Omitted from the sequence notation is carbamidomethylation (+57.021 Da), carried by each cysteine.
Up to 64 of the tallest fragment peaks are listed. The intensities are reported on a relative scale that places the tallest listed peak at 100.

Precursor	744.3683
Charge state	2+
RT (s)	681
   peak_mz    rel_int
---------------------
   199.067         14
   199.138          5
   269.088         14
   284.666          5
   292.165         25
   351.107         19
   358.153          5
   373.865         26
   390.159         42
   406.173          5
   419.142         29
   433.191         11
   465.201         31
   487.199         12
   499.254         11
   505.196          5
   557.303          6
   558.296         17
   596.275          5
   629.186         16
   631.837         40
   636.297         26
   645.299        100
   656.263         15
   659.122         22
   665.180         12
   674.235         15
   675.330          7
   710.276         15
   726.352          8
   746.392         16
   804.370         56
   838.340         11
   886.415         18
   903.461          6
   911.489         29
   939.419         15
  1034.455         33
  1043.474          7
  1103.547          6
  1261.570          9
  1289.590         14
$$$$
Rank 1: VVEGAEVEGEREGK, probable
Formula: C61H102N18O25
Calculated mass: 1486.7264 Da
Share of listed intensity explained: 30%
Bond coverage: 5 of 13
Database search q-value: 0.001
Order not shown by the fragments: E3-G4, A5-E6, G9-K14
Annotation: 675.330 y6, 804.370 y7, 903.461 y8, 1103.547 y10, 1289.590 y12, 645.299 y12^2, 886.415 y8-17, 636.297 y12-18^2

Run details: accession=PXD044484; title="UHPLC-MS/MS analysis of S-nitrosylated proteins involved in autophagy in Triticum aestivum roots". The sample was taken from Triticum aestivum. The study examines protein S-nitrosylation in wheat roots during induced autophagy. Roots were incubated in water (control), antimycin A, potassium nitrite or S-nitrosoglutathione, and gel bands reacting with anti-S-nitrosocysteine antibodies were cut and identified by bottom-up proteomics. Digest: trypsin. Instrument for these spectra: timsTOF Pro 2.